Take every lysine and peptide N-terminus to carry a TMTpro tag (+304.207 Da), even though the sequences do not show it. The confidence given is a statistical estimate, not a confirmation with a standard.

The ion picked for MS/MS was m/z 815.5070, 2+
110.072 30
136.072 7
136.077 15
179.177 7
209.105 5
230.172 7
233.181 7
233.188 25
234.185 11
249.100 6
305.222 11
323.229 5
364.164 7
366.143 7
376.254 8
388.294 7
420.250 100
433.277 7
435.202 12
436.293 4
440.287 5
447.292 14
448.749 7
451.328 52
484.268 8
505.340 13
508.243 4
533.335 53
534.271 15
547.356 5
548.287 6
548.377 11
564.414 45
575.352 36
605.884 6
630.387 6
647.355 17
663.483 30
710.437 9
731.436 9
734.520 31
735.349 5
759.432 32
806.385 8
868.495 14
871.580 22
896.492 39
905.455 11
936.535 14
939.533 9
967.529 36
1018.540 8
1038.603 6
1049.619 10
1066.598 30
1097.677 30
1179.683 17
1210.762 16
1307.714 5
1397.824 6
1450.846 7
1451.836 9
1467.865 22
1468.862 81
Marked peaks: [(451.33, "y1 +K"), (564.41, "y2 +L"), (663.48, "y3 +V"), (734.52, "y4 +A"), (871.58, "y5 +H"), (436.29, "y5(2+)"), (1097.68, "y7 +PE"), (1210.76, "y8 +L"), (605.88, "y8(2+)"), (420.25, "b1 +D"), (533.34, "b2 +L"), (630.39, "b3 +P"), (759.43, "b4 +E"), (896.49, "b5 +H"), (448.75, "b5(2+)"), (967.53, "b6 +A"), (484.27, "b6(2+)"), (1066.60, "b7 +V"), (1179.68, "b8 +L"), (505.34, "a2"), (731.44, "a4"), (868.50, "a5"), (939.53, "a6"), (1038.60, "a7"), (209.11, "internal HA"), (364.16, "internal PEH"), (435.20, "internal PEHA"), (534.27, "internal PEHAV"), (647.36, "internal PEHAVL"), (110.07, "imm. H")]
Likeliest peptide: DLPEHAVLK
Assignment confidence: 99%
Monoisotopic mass: 1628.9747 Da
Mass error: +15.2 ppm
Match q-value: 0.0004
Protein match: Heterogeneous nuclear ribonucleoprotein U (Hnrnpu, Q8VEK3)
Protein positions: 603-611
Species: Mus musculus
Measured neutral mass: 1628.999 Da
Order taken from the database: none

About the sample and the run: Source species: Mus musculus. Recorded for this sample: material: whole brain. Digestion of the proteins employed trypsin. Instrument = Q Exactive HF-X; fragmentation = HCD.